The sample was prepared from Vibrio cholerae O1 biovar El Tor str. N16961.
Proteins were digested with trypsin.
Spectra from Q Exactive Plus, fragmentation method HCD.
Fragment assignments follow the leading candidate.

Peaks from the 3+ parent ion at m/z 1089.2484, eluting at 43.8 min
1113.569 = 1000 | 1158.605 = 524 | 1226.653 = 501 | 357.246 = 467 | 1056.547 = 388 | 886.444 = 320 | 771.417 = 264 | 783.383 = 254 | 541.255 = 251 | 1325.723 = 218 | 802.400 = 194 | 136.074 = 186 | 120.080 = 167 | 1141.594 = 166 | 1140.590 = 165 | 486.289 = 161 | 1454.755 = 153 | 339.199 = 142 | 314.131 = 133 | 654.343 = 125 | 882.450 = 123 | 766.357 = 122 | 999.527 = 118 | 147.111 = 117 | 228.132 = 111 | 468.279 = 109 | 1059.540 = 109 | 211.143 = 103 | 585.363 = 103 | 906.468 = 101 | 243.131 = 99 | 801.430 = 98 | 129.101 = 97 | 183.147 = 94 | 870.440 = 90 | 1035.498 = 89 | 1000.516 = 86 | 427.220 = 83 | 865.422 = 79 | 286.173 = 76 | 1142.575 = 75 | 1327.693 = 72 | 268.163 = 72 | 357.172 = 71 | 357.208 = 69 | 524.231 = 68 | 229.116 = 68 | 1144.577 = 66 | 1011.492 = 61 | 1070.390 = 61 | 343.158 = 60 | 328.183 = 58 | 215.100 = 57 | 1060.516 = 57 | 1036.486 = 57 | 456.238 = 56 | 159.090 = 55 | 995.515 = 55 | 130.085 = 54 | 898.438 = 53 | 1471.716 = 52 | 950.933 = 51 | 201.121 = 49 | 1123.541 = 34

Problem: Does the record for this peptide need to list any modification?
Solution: No, none to report.

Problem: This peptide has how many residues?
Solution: 32 residues in total.

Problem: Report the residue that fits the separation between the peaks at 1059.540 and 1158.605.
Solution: Gap of 99.065 observed, consistent with residue mass 99.068 for valine (V).

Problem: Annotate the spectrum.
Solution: y(11) (1113.569), b(12) (1158.605), y(12) (1226.653), y(3) (357.246), y(10) (1056.547), y(8) (886.444), y(7) (771.417), int PTDLN (541.255), y(13) (1325.723), imm F (120.080), b(12)-H2O isotope (1141.594), b(12)-H2O (1140.590), y(4) (486.289), y(14) (1454.755), b(4)-H2O (339.199), int PTD (314.131), int PTDLNL (654.343), y(9) (999.527), y(1) (147.111), int LN (228.132), y(4)-H2O (468.279), b(11) (1059.540), int PI (211.143), int LE (243.131), y(1)-H2O (129.101), int PI-CO (183.147), b(3) (286.173), b(3)-H2O (268.163), int NLE (357.172), b(4) (357.208), int DL (229.116), int DLN (343.158), int DLNL (456.238), y(1)-NH3 (130.085), b(15) (1471.716), int SL (201.121)

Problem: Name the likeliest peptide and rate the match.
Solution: LATAPFSLSGNVPTDLNLEVIGGIDGEVEPIK - 99%